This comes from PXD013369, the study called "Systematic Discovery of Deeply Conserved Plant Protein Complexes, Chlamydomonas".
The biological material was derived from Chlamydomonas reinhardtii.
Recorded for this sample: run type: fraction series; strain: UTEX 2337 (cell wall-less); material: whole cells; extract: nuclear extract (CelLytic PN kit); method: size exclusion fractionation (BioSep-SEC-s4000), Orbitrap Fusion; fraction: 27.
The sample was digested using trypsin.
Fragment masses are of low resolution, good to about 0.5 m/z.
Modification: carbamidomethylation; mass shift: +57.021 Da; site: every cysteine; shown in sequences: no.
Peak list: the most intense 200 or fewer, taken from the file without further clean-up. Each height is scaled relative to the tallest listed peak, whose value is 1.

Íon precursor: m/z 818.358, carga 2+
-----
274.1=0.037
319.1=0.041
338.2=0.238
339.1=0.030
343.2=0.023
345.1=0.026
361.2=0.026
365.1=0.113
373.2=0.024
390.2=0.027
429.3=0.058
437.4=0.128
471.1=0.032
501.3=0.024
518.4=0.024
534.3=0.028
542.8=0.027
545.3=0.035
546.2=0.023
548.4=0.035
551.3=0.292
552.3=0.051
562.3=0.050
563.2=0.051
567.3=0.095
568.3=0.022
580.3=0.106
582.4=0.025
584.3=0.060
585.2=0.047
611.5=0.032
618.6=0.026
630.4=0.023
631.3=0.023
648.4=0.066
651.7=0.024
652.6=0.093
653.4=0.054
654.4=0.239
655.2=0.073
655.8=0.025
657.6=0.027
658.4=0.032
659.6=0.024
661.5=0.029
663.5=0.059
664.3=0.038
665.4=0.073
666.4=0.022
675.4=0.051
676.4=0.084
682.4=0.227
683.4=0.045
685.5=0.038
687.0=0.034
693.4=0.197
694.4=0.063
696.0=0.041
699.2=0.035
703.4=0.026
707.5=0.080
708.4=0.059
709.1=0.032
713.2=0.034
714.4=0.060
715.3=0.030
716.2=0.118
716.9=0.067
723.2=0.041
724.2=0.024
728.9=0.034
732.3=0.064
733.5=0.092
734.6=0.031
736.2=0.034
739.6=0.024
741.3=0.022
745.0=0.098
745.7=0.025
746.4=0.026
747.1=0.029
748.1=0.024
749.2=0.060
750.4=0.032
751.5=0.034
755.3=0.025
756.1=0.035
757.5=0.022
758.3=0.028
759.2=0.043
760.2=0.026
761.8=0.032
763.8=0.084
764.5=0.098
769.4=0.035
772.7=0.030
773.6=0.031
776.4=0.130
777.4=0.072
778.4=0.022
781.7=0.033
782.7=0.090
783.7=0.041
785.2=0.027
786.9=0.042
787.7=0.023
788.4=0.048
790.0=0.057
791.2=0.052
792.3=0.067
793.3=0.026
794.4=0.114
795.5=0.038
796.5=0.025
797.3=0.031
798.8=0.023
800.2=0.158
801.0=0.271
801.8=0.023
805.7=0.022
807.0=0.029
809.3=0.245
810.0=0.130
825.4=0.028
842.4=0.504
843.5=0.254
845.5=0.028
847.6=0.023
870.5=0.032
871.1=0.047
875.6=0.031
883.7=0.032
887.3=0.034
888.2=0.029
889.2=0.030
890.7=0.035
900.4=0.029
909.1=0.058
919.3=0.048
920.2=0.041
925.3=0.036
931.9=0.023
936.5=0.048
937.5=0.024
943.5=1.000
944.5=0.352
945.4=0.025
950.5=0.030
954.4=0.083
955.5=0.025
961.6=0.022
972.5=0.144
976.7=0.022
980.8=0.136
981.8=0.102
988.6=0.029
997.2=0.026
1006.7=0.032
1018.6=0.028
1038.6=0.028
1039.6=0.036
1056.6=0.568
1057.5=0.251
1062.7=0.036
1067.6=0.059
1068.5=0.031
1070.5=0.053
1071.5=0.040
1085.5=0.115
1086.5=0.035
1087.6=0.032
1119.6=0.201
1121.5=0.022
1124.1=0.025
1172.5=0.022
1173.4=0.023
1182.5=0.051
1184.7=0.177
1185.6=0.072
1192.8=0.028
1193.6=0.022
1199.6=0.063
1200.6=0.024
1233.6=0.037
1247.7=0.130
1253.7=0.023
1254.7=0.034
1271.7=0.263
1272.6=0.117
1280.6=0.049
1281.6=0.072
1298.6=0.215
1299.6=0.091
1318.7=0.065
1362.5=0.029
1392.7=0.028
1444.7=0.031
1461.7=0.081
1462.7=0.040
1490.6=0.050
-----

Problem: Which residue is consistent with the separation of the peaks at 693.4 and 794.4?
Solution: For a gap of 101.0, the match is threonine (T), with residue mass 101.0.

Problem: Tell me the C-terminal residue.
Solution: R, arginine.

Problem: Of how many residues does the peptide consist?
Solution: Its length is 13 residues.

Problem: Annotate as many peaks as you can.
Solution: 338.2 is y2 +YR, 437.4 is y3 +V, 551.3 is y4 +N, 682.4 is y5 +M, 842.4 is y6 +C, 943.5 is y7 +T, 1056.6 is y8 +L, 1184.7 is y9 +Q, 1271.7 is y10 +S, 745.0 is y12^2 +GC, 365.1 is b3 +FGC, 580.3 is b5 +SQ, 693.4 is b6 +L, 794.4 is b7 +T, 954.4 is b8 +C, 1085.5 is b9 +M, 1199.6 is b10 +N, 1298.6 is b11 +V, 1461.7 is b12 +Y, 825.4 is y6-17, 1038.6 is y8-18, 1039.6 is y8-17, 1253.7 is y10-18, 562.3 is b5-18, 676.4 is b6-17, 776.4 is b7-18, 1182.5 is b10-17, 1280.6 is b11-18, 809.3 is precursor-18^2, 683.4 is y5+i, 694.4 is b6+i, 795.5 is b7+i, 843.5 is y6+i, 944.5 is y7+i, 955.5 is b8+i, 1057.5 is y8+i, 1086.5 is b9+i, 1185.6 is y9+i, 1200.6 is b10+i, 1272.6 is y10+i, 1299.6 is b11+i, 1462.7 is b12+i

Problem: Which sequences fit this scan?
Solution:
1. FGCSQLTCMNVYR (99%)

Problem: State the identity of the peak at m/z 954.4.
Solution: Identity of m/z 954.4: b8 - the first 8 residues (FGCSQLTC), charge 1+.

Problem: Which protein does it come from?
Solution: Uncharacterized protein (CHLRE_12g554350v5, A0A2K3D5W8), residues 103 to 115.

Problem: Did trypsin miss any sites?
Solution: It has none.